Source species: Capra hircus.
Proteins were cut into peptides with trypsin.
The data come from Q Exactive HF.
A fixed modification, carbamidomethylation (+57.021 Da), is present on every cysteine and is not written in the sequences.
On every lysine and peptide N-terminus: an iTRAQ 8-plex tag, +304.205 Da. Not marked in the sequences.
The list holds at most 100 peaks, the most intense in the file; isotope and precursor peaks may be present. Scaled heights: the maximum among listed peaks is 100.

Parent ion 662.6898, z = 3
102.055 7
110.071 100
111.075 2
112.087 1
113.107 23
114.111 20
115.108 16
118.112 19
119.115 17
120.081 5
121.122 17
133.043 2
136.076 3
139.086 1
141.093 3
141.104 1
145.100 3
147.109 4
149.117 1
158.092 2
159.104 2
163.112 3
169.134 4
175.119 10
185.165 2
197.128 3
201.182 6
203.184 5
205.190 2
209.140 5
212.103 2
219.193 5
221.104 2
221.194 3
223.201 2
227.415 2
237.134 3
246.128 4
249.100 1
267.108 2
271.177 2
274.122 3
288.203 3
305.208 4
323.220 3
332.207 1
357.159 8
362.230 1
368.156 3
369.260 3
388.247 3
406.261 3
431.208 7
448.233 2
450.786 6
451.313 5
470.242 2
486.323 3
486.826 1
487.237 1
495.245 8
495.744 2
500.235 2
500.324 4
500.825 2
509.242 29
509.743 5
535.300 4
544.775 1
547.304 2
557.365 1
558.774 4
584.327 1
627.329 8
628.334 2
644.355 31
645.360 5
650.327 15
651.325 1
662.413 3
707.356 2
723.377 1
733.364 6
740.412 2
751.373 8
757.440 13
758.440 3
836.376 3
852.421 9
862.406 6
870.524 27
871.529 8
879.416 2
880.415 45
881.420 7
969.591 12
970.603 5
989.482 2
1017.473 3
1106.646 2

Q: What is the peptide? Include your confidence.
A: TEDTEHVIIPVCLR (0.99)

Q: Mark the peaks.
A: 102.055 E immonium; 110.071 H immonium; 111.075 H immonium isotope; 112.087 R-NH3 immonium; 113.107 reporter; 114.111 reporter; 115.108 reporter; 118.112 reporter; 119.115 reporter; 121.122 reporter; 133.043 C(cam) immonium; 158.092 y1-NH3; 169.134 internal PV-CO; 175.119 y1; 197.128 internal PV; 209.140 internal HV-CO; 237.134 internal HV; 246.128 internal CL-CO; 249.100 internal EH-H2O; 267.108 internal EH; 271.177 y2-NH3; 274.122 internal CL; 288.203 y2; 357.159 internal PVC; 368.156 internal TEH; 406.261 b1; 431.208 y3-NH3; 448.233 y3; 470.242 internal IPVC; 500.235 b6-H2O^2+; 509.242 b6^2+; 509.743 b6^2+ isotope; 535.300 b2; 547.304 y4; 558.774 b7^2+; 627.329 y5-NH3; 628.334 y5-NH3 isotope; 644.355 y5; 645.360 y5 isotope; 650.327 b3; 651.325 b3 isotope; 723.377 a4; 733.364 b4-H2O; 740.412 y6-NH3; 751.373 b4; 757.440 y6; 758.440 y6 isotope; 852.421 a5; 862.406 b5-H2O; 870.524 y7; 871.529 y7 isotope; 880.415 b5; 881.420 b5 isotope; 969.591 y8; 970.603 y8 isotope; 989.482 a6; 1017.473 b6; 1106.646 y9

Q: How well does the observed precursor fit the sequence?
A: Against the calculated m/z of 662.6926, the error is -4.2 ppm.

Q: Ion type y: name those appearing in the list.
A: y1, y2, y3, y4, y5, y6, y7, y8 and y9.